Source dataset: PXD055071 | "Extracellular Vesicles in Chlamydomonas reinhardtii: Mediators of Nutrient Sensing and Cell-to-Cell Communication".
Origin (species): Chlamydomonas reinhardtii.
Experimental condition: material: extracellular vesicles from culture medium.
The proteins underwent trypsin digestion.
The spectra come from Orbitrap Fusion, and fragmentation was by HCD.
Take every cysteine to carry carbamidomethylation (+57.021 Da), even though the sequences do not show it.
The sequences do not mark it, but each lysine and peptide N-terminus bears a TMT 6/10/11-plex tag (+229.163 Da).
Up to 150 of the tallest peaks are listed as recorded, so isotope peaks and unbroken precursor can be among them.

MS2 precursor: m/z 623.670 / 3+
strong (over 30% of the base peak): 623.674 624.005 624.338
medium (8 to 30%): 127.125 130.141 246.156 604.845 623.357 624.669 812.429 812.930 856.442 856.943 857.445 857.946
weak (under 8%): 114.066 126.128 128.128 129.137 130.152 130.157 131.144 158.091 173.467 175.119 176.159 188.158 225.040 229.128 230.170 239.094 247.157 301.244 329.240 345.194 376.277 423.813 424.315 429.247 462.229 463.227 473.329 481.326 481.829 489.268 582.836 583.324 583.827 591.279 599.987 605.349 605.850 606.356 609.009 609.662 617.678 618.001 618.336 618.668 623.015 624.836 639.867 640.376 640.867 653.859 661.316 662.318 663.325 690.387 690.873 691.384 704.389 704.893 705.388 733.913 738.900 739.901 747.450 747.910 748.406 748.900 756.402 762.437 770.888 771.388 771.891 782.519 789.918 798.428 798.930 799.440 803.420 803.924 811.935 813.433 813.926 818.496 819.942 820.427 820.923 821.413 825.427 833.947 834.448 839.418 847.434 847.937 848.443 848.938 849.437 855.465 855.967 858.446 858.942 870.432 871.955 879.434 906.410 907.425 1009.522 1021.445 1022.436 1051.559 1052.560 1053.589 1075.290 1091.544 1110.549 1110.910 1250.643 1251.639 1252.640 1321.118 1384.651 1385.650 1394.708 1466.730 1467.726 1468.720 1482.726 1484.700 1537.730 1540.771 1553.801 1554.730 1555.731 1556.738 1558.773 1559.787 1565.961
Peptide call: VCGDFKLESEAR
Assignment confidence: very strong, 99%
Modifications: only the fixed ones; Chemical formula: C75[13C]8H135N19[15N]2O25S; Calculated monoisotopic mass: 1867.9868 Da; Share of listed intensity explained: 70%; Backbone bonds with an ion: 9 of 11; Protein's organism: Chlamydomonas reinhardtii; Neutral mass: 1867.988 Da; Order not shown by the fragments: G3-D4, F5-K6
Matched peaks: 175.12 is y1 | 246.16 is y2 | 462.23 is y4 | 591.28 is y5 | 604.85 is y8^2 | 690.87 is y10^2 | 1540.77 is y11 | 770.89 is y11^2 | 329.24 is b1 | 489.27 is b2 | 661.32 is b4 | 583.32 is b6^2 | 639.87 is b7^2 | 704.39 is b8^2 | 747.91 is b9^2 | 812.43 is b10^2 | 847.94 is b11^2 | 158.09 is y1-NH3 | 229.13 is y2-NH3 | 653.86 is y9-NH3^2 | 738.90 is b9-H2O^2 | 803.42 is b10-H2O^2 | 839.42 is b11-NH3^2 | 301.24 is a1 | 617.68 is parent-H2O^3 | 618.00 is parent-NH3^3 | 623.67 is parent^3 | 230.17 is intact tag | 126.13 is reporter ion | 127.13 is reporter ion | 128.13 is reporter ion | 129.14 is reporter ion | 130.14 is reporter ion | 131.14 is reporter ion | 247.16 is y2 13C | 463.23 is y4 13C | 583.83 is b6^2 13C | 605.35 is y8^2 13C | 605.85 is y8^2 13C2 | 606.36 is y8^2 13C3 | 618.34 is parent-NH3^3 13C | 618.67 is parent-NH3^3 13C2 | 624.01 is parent^3 13C | 624.34 is parent^3 13C2 | 624.67 is parent^3 13C3 | 662.32 is b4 13C | 663.33 is b4 13C2 | 704.89 is b8^2 13C | 705.39 is b8^2 13C2 | 748.41 is b9^2 13C | 771.39 is y11^2 13C | 771.89 is y11^2 13C2 | 803.92 is b10-H2O^2 13C | 812.93 is b10^2 13C | 813.43 is b10^2 13C2 | 848.44 is b11^2 13C | 848.94 is b11^2 13C2 | 849.44 is b11^2 13C3